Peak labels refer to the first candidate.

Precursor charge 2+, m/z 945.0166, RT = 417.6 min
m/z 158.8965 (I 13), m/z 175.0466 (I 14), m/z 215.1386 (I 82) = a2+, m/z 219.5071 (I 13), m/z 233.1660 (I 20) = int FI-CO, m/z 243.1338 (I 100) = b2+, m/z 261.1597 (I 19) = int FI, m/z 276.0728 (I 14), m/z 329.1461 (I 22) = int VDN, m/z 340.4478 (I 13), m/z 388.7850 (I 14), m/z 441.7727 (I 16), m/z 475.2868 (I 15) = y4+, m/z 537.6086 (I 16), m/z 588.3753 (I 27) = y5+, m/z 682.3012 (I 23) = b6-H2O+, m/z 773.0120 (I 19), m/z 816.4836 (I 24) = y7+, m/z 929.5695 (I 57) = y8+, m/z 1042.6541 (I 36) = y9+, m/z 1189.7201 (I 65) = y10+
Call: EIVDNEFILDLLTNLK [fairly high]
Explained intensity: 79%
Source protein: Transcription elongation factor (TRIADDRAFT_58083, B3S2M8)
Protein positions: 21-36
Observed mass: 1888.019 Da
Residues the ladder does not order: E1-I2, V3-E6, D10-L11, T13-K16

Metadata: The sample was sourced from Trichoplax sp. H2. Experimental condition: material: whole animals. The protease used was trypsin. For these measurements the instrument was Q Exactive and fragmentation was done by HCD.